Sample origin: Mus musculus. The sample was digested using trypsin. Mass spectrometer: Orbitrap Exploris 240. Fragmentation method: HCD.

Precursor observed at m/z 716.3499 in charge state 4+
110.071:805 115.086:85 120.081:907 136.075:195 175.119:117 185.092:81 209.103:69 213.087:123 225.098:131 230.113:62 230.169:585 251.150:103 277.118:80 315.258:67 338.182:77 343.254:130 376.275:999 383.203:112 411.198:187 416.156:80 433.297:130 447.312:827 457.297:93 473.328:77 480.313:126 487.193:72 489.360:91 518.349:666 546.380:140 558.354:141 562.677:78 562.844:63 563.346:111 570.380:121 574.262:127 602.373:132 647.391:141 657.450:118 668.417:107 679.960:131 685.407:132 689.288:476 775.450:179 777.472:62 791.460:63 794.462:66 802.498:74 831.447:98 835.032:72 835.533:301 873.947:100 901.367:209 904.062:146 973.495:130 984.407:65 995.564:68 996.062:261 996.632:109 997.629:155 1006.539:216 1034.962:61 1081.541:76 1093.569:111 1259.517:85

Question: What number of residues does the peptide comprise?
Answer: 23 residues long.

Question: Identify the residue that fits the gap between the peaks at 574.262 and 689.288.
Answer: The step is 115.026; aspartate (D) has residue mass 115.027 and matches it.

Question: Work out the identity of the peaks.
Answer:
immonium H	110.07
immonium F	120.08
immonium Y	136.08
b2-18	185.09
AH internal	209.10
DP internal	213.09
HS internal	225.10
TQ internal	230.11
whole tag	230.17
LH internal	251.15
EF internal	277.12
LHS internal	338.18
y1	376.28
a4	383.20
b4	411.20
HYD internal	416.16
y2	447.31
AHYD internal	487.19
y3	518.35
b5	574.26
y4	647.39
b6	689.29
y5	794.46
b8	901.37
b9-18	984.41
y7	1006.54
b18^2	1034.96
y8	1093.57
b11	1259.52

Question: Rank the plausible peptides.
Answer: TTAHYDPDTQEFILHSPDFEAAK[TMT6plex]
How sure: firm

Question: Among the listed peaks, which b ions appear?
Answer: b4, b5, b6, b8, b11 and b18.

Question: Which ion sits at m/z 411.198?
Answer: The peak at m/z 411.198 is b4: the first 4 residues (TTAH), charge 1+.

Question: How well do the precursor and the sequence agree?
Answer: The expected m/z is 716.3500, making the error -0.2 ppm.